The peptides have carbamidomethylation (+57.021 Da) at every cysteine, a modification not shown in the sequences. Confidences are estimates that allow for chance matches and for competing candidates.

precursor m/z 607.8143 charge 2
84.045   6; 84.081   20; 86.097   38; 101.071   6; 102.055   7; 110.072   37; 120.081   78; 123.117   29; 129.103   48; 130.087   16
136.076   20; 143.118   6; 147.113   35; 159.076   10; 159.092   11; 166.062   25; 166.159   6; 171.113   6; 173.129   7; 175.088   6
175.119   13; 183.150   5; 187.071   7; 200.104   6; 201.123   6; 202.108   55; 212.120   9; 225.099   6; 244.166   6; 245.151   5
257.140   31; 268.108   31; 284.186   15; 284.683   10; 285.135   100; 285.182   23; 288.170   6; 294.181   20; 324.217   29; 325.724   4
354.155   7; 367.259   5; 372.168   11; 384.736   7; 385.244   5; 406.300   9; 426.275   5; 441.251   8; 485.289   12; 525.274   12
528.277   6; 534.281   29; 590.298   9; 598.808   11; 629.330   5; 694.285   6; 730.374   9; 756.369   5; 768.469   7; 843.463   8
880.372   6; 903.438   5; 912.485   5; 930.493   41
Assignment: FHSLTTSFFK
Confidence: almost certain
Mods: none
Elemental formula: C59H83N13O15
Theoretical neutral mass: 1213.6132 Da
Intensity explained: 58%
Backbone bonds with an ion: 9 of 9
From protein: Rab8D, RAB family GTPase (Rab8D, D7FJP9)
Residues: 81-90
Precursor neutral mass: 1213.614 Da
Fragment assignments:
285.135,b(2)+
120.081,F immonium
129.103,y(1)-H2O+
930.493,y(8)+
86.097,L/I immonium
110.072,H immonium
147.113,y(1)+
257.140,a(2)+
534.281,y(9)++
294.181,y(2)+
84.081,K-NH3 immonium
130.087,y(1)-NH3+
525.274,y(9)-H2O++
598.808,parent-H2O++
372.168,b(3)+
730.374,y(6)+
843.463,y(7)+
441.251,y(3)+
173.129,internal SL-CO
354.155,b(3)-H2O+
201.123,internal SL
225.099,internal HS
528.277,y(4)+
756.369,b(7)-H2O+
629.330,y(5)+
903.438,b(8)-H2O+
912.485,y(8)-H2O+

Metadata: Organism: Ectocarpus siliculosus. Recorded for this sample: strain: Ec32; material: histones from isolated nuclei; extract: acid-extracted histones, SDS-PAGE gel band, protease digest. Cleavage enzyme: trypsin. How were the spectra acquired? On Q Exactive HF-X, using HCD.